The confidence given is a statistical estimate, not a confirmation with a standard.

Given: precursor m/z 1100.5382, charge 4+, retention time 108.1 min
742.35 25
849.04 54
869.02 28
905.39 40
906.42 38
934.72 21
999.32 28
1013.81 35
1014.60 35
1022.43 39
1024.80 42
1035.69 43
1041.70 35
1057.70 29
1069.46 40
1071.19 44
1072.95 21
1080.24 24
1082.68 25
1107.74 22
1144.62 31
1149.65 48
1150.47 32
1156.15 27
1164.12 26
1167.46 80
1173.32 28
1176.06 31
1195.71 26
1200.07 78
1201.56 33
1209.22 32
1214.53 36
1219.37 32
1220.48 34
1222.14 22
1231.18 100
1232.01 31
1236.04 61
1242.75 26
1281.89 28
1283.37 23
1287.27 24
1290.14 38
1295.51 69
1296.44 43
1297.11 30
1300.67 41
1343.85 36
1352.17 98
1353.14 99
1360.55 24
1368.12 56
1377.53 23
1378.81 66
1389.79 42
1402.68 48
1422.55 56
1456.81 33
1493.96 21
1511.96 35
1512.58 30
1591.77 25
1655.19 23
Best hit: WRPPDQIGAAGLDGYVLEYCFEGTEDWIVANTDLIDKTK, probable, 90%
Mods: none
Error: +1.9 ppm
Order taken from the database: W1-R2, P3-D13, G14-V16, Y19-I28, V29-K39
Assigned peaks:
| m/z | ion |
|---|---|
| 849.04 | b16²⁺ |
| 1149.65 | b11 or y20²⁺ |
| 1222.14 | y21-H2O²⁺ |
| 1231.18 | y21²⁺ |
| 1295.51 | y22²⁺ |
| 1352.17 | y23²⁺ |
| 1353.14 | y37³⁺ |
| 1360.55 | b13-NH3 |
| 1377.53 | b13 |
| 1511.96 | y26²⁺ |
| 1591.77 | b28²⁺ |

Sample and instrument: The peptides come from proteins digested with trypsin. Which fragmentation method? CID. MS2 resolution: low (0.5 m/z tolerance).